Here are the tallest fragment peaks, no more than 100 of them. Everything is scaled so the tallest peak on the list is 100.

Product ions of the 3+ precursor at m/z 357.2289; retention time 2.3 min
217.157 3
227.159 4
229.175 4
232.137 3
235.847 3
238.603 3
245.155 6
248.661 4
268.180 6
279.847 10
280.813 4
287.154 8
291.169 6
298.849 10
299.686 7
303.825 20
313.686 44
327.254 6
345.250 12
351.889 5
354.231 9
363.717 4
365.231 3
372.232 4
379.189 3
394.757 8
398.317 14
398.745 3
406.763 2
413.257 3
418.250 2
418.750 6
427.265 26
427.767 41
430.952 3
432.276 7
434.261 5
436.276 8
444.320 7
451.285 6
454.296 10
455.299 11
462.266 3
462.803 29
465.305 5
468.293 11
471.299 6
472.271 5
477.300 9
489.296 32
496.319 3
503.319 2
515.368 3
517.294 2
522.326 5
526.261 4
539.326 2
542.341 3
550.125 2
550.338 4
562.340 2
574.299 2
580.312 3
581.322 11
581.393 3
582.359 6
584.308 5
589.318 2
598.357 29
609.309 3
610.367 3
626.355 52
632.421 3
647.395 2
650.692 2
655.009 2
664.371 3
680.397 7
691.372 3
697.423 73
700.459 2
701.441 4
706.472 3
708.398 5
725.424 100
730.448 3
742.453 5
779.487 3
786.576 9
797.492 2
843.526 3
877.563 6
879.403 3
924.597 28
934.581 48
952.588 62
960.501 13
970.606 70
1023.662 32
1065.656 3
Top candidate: FRKGHVKVV [almost certain]
Chemical formula: C50H84N16O10
Calculated monoisotopic mass: 1068.6556 Da
Mass error: +8.6 ppm
Share of listed intensity explained: 51%
Bonds covered: 6 of 8
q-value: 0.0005
Observed mass: 1068.665 Da
Fragment matches: 725.42 is b6 | 697.42 is a6 | 952.59 is b8 | 626.36 is b5 | 934.58 is b8-H2O | 313.69 is b5 2+ | 489.30 is b4 | 598.36 is a5 | 924.60 is a8 | 427.27 is b7 2+ | 345.25 is y3 | 468.29 is b8-NH3 2+ | 287.15 is b2-NH3 | 432.28 is b3 | 444.32 is y4 | 245.16 is b4 2+ | 418.75 is b7-NH3 2+ | 708.40 is b6-NH3 | 472.27 is b4-NH3 | 365.23 is int. HVK | 217.16 is y2

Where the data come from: The sample was taken from Homo sapiens. Sample conditions: material: pancreatic islets; clinical group: non-diabetic donor; treatment: none (untreated); extract: HLA class I-bound peptides (W6/32 immunoprecipitation). Sample preparation did not include digestion with a protease. The measurements were made on timsTOF SCP.